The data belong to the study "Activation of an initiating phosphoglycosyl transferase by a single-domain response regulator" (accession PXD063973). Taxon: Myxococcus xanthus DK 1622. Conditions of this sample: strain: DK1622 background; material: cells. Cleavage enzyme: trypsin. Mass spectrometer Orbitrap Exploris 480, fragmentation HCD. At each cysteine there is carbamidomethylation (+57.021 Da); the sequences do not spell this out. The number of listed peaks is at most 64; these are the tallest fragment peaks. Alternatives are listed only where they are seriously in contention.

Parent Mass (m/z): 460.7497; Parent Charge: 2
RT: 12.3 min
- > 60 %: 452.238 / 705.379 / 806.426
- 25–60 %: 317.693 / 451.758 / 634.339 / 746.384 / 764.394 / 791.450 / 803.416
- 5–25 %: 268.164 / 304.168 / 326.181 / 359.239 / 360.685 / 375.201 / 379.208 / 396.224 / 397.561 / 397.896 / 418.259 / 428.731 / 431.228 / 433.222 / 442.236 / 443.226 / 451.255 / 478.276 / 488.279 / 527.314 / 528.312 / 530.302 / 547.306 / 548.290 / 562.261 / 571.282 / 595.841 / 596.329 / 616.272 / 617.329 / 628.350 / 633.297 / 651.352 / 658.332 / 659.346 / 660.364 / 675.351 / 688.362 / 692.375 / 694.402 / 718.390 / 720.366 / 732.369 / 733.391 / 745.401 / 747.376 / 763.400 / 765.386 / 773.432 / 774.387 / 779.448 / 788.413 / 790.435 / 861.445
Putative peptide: RFEEALR
Reliability: 99%
Formula: C40H65N13O12; Precursor mass error: -2.9 ppm; Explained intensity: 28%
Peak identities: y3 359.239 | y4 488.279 | y5 617.329 | y6 764.394 | b3 433.222 | b4 562.261 | b5 633.297 | b6 746.384 | y6-NH3 747.376 | b5-NH3 616.272 | a6 718.390 | parent-NH3(2+) 452.238